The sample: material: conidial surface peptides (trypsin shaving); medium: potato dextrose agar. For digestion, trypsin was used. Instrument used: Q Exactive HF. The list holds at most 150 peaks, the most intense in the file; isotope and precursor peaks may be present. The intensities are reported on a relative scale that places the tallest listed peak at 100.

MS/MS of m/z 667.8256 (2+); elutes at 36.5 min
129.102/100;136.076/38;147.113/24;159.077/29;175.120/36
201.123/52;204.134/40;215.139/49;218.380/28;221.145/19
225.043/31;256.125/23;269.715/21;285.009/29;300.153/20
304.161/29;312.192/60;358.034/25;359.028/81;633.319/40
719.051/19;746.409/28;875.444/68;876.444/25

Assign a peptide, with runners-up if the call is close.
ASSDVELTVEER, probability 0.99

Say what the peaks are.
875.444 y7
633.319 y5
175.120 y1
159.077 b2
304.161 y2
746.409 y6
876.444 y7+i